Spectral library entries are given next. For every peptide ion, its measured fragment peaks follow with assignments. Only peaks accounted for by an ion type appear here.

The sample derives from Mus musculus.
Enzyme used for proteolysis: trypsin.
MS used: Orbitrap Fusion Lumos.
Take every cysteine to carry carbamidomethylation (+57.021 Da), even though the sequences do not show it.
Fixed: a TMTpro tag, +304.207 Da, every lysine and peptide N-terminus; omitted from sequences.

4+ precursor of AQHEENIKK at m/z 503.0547
110.071:1.00 [Imm-H],
239.114:0.03 [HE-28 internal],
249.098:0.07 [HE-18 internal],
267.109:0.06 [HE internal],
305.214:0.26 [cleaved tag],
348.257:0.12 [a_1],
376.251:0.53 [b_1],
451.320:0.29 [y_1],
476.315:0.15 [a_2],
510.194:0.02 [HEEN internal],
613.374:0.14 [a_3],
624.342:0.04 [b_3-17],
641.369:0.23 [b_3],
742.416:0.05 [a_4],
770.411:0.16 [b_4],
883.622:0.04 [y_2],
899.454:0.08 [b_5],
1013.495:0.07 [b_6],
1110.750:0.03 [y_4]
Confidence in the match: 99%

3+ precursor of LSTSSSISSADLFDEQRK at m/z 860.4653
120.080:0.19 [Imm-F],
201.123:0.08 [SI internal],
258.108:0.10 [EQ internal],
305.214:0.88 [cleaved tag],
390.303:0.31 [a_1],
418.298:0.62 [b_1],
432.765:0.11 [y_4^2],
451.319:1.00 [y_1],
505.329:0.32 [b_2],
590.394:0.09 [y_2-17],
606.378:0.09 [b_3],
693.410:0.19 [b_4],
735.479:0.15 [y_3],
762.433:0.09 [b_5-18],
780.442:0.11 [b_5],
849.461:0.23 [b_6-18],
864.521:0.38 [y_4],
867.473:0.20 [b_6],
979.548:0.12 [y_5],
1126.617:0.12 [y_6],
1239.700:0.67 [y_7],
1599.826:0.29 [y_11],
2579.385:0.33 [precursor]
Confidence in the match: 99%

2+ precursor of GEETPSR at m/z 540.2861
112.087:0.12 [Imm-R-17],
158.092:0.25 [y_1-17],
175.119:1.00 [y_1],
245.124:0.24 [y_2-17],
305.214:0.12 [cleaved tag],
342.177:0.83 [y_3-17],
359.204:0.50 [y_3],
362.235:0.09 [b_1],
442.240:0.09 [y_4-18],
443.224:0.15 [y_4-17],
460.251:0.81 [y_4],
463.283:0.09 [a_2],
491.278:0.34 [b_2],
531.281:0.08 [precursor-18^2],
571.283:0.09 [y_5-18],
589.293:0.38 [y_5],
592.325:0.18 [a_3],
620.321:0.59 [b_3],
693.373:0.14 [a_4],
703.358:0.13 [b_4-18],
718.335:0.06 [y_6],
721.368:0.39 [b_4]
Confidence in the match: 99%